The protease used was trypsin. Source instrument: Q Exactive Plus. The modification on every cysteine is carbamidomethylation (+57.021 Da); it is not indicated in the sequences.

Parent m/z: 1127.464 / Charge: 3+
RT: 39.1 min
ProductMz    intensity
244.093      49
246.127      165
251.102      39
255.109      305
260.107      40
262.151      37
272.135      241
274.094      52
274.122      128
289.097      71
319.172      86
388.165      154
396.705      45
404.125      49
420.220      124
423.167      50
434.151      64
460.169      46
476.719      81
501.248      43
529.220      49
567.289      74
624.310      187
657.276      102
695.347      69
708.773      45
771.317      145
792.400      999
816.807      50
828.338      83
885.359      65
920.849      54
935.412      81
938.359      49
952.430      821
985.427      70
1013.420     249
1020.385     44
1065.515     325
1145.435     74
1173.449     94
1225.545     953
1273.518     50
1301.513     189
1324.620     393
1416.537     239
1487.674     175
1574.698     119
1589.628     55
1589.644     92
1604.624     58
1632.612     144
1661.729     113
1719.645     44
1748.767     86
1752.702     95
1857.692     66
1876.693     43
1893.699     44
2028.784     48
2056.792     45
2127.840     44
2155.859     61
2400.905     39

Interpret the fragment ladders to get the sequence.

The precursor sits at m/z 1127.464 with charge 3+, so the neutral mass is 3379.370 Da.

y series, C-terminal residue first, counted from water plus a proton (19.018):
y2 262.151: +243.133 = a gap consistent with D + K, or R + S
y3 319.172: +57.021 = G
y4 420.220: +101.048 = T
y5 567.289: +147.069 = F
y6 624.310: +57.021 = G
y7 695.347: +71.037 = A
y8 792.400: +97.053 = P
y9 952.430: +160.030 = C(+57.02)
y10 1065.515: +113.085 = L/I
y11 1225.545: +160.030 = C(+57.02)
y12 1324.620: +99.075 = V
y13 1487.674: +163.054 = Y
y14 1574.698: +87.024 = S
y15 1661.729: +87.031 = S
y16 1748.767: +87.038 = S
Gap between the last y ion and the whole peptide (MH+): 1631.61 = a stretch that the mass alone does not identify

b fragments, read from the N-terminus, starting with one proton (1.007):
b2 272.135: +271.128 = a gap consistent with D + R
b4 529.220: +257.085 = a gap consistent with C(+57.02) + P, or E + Q
b5 657.276: +128.056 = Q
b6 771.317: +114.041 = N
b7 828.338: +57.021 = G
b8 885.359: +57.021 = G
b9 1013.420: +128.061 = Q
b10 1173.449: +160.029 = C(+57.02)
b11 1301.513: +128.064 = Q
b12 1416.537: +115.024 = D
b14 1632.612: +216.075 = a gap consistent with D + T, or E + S
b15 1719.645: +87.033 = S
b17 1893.699: +174.054 = a mass that would fit S + S

Partial sequence: <271.128><257.085>QNGGQCQD<216.075>SSSYVCLCPAGFTG<243.133>. Read L as L or I.

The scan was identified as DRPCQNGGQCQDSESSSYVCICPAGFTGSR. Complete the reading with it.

- DR: calculated 271.128, observed 271.128
- PC[+57.0215]: calculated 257.083, observed 257.085
- SE: calculated 216.075, observed 216.075
- SR: calculated 243.133, observed 243.133
Whole peptide: calculated 3379.371 Da, measured 3379.370.

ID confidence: high, 99%
Identified fragments:
244.093,int(QD)
246.127,int(CI-CO)
251.102,int(SY)
255.109,b2-NH3
260.107,int(VC)
262.151,y2
272.135,b2
274.122,int(CI)
289.097,int(CQ)
319.172,y3
396.705,y8++
404.125,int(CQD)
420.220,y4
423.167,int(YVC)
434.151,int(CIC)
460.169,int(QDSE)
476.719,y9++
529.220,b4
567.289,y5
624.310,y6
657.276,b5
695.347,y7
708.773,b12++
771.317,b6
792.400,y8
816.807,b14++
828.338,b7
885.359,b8
935.412,y9-NH3
938.359,b17-H2O++
952.430,y9
985.427,a9
1013.420,b9
1020.385,b18-NH3++
1065.515,y10
1173.449,b10
1225.545,y11
1273.518,a11
1301.513,b11
1324.620,y12
1416.537,b12
1487.674,y13
1574.698,y14
1604.624,a14
1632.612,b14
1661.729,y15
1719.645,b15
1748.767,y16
1876.693,b17-NH3
1893.699,b17